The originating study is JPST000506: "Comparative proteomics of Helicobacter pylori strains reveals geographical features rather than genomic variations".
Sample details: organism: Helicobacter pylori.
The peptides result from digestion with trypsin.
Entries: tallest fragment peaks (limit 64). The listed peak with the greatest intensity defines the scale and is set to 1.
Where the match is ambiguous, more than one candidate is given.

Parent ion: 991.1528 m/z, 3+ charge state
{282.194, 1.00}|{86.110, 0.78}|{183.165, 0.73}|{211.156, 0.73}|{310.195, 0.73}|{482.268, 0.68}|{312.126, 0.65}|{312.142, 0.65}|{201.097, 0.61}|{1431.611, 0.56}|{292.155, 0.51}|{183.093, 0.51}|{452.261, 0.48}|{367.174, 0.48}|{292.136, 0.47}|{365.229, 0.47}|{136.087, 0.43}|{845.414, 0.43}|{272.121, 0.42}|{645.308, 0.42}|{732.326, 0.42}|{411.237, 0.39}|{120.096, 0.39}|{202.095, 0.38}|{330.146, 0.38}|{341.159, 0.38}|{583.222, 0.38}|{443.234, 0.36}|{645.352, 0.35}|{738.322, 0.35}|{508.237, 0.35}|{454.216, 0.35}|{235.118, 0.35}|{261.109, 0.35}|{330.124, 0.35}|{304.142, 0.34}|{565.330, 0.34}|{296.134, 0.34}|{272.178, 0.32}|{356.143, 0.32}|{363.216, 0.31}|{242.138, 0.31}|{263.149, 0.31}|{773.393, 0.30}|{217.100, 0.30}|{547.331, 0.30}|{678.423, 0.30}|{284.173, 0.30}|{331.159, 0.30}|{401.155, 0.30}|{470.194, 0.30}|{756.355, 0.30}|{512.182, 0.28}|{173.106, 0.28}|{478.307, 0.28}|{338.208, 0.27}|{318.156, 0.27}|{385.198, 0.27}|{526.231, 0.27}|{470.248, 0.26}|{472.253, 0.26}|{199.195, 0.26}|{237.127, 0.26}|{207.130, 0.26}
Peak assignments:
ion	m/z
y4+	482.268
b3-H2O+	312.126
y11+	1431.611
b8+	845.414
y5+	645.308
b7+	732.326
y3+	411.237
b3+	330.124
y6+	773.393
y6-NH3+	756.355
Proposed peptide: EAEMSAILPLATSIIFNSFYQYATYK - 0.90
Elemental formula: C139H207N29O41S
Calculated mass: 2970.4725 Da
Matched intensity: 17%
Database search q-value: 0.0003
Precursor neutral mass: 2970.437 Da
Order not fixed by the main ion series: E1-E3, M4-I7, P9-I15, F16-Y20, T24-K26